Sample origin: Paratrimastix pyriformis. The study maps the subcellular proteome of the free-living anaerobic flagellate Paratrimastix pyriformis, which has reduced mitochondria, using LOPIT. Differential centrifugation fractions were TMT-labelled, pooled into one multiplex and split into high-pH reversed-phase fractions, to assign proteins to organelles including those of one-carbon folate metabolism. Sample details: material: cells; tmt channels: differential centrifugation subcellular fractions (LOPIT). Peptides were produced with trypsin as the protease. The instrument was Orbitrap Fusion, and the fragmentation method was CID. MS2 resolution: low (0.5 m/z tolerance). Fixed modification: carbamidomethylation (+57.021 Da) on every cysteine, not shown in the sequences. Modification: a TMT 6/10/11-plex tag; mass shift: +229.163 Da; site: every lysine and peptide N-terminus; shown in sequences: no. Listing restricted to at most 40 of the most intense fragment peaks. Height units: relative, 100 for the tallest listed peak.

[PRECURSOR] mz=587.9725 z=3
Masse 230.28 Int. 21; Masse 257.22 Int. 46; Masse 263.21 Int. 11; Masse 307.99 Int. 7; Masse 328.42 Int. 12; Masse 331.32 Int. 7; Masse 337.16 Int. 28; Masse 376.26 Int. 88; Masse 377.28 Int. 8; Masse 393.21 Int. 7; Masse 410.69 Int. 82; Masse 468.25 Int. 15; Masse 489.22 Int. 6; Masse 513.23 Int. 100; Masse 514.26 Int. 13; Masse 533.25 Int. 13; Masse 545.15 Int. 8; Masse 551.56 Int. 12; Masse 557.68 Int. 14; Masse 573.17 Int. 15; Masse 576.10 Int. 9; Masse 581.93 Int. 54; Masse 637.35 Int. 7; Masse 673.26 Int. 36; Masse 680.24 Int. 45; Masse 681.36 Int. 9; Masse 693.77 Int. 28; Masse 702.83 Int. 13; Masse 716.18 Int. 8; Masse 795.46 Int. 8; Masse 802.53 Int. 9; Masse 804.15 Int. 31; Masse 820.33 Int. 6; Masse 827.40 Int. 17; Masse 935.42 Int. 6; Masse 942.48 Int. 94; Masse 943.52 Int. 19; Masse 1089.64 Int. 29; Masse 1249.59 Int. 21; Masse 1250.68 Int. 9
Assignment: TTTFFDFCHK
Est. probability: 99%
Mods: only the fixed ones
Chemical formula: C76[13C]8H122N16[15N]2O21S
Calculated monoisotopic mass: 1760.8962 Da
Mass error: -0.3 ppm
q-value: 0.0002
Protein: ATP-dependent RNA helicase (PAPYR_11923, A0ABQ8U2U5)
Protein positions: 117-126
Taxon: Paratrimastix pyriformis
Observed mass: 1760.896 Da
Order not shown by the fragments: none
Peak annotations:
Masse 230.28 Int. 21 <?>; Masse 257.22 Int. 46 <y2(2+)>; Masse 263.21 Int. 11 <?>; Masse 307.99 Int. 7 <?>; Masse 328.42 Int. 12 <?>; Masse 331.32 Int. 7 <b1>; Masse 337.16 Int. 28 <y3(2+)>; Masse 376.26 Int. 88 <y1>; Masse 377.28 Int. 8 <y1 iso1>; Masse 393.21 Int. 7 <?>; Masse 410.69 Int. 82 <y7(3+) or y4(2+)>; Masse 468.25 Int. 15 <y5(2+)>; Masse 489.22 Int. 6 <?>; Masse 513.23 Int. 100 <y2>; Masse 514.26 Int. 13 <y2 iso1>; Masse 533.25 Int. 13 <b3>; Masse 545.15 Int. 8 <b7(2+)>; Masse 551.56 Int. 12 <?>; Masse 557.68 Int. 14 <?>; Masse 573.17 Int. 15 <?>; Masse 576.10 Int. 9 <?>; Masse 581.93 Int. 54 <precursor-18(3+)>; Masse 637.35 Int. 7 <?>; Masse 673.26 Int. 36 <y3>; Masse 680.24 Int. 45 <b4>; Masse 681.36 Int. 9 <b4 iso1>; Masse 693.77 Int. 28 <b9(2+)>; Masse 702.83 Int. 13 <?>; Masse 716.18 Int. 8 <y9(2+)>; Masse 795.46 Int. 8 <?>; Masse 802.53 Int. 9 <?>; Masse 804.15 Int. 31 <?>; Masse 820.33 Int. 6 <y4>; Masse 827.40 Int. 17 <b5>; Masse 935.42 Int. 6 <y5>; Masse 942.48 Int. 94 <b6>; Masse 943.52 Int. 19 <b6 iso1>; Masse 1089.64 Int. 29 <b7>; Masse 1249.59 Int. 21 <b8>; Masse 1250.68 Int. 9 <b8 iso1>